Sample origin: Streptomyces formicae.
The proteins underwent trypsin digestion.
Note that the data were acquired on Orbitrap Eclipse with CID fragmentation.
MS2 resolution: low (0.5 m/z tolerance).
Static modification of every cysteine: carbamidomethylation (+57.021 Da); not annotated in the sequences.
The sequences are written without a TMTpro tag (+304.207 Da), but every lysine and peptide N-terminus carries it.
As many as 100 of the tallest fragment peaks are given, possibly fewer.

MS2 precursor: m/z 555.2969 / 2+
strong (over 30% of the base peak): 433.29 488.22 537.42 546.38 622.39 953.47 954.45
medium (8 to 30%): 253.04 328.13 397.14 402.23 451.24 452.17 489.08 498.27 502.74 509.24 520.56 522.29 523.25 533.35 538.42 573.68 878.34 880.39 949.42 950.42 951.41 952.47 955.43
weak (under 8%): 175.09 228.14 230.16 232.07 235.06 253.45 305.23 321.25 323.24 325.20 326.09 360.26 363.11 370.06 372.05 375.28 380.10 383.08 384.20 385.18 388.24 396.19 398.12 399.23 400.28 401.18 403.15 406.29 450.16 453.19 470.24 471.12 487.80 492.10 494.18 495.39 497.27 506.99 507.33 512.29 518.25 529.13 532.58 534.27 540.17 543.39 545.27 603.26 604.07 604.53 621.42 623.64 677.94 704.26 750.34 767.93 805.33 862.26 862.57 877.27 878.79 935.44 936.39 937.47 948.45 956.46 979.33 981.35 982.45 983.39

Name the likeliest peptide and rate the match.
TTDQQGR
Conf.: firm, 99%

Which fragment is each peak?
175.09  y(1)
232.07  y(2)
406.29  b(1)
488.22  y(4)
489.08  y(4) M+1
507.33  b(2)
546.38  parent-H2O 2+
622.39  b(3)
704.26  y(6)
750.34  b(4)
878.34  b(5)
935.44  b(6)
936.39  b(6) M+1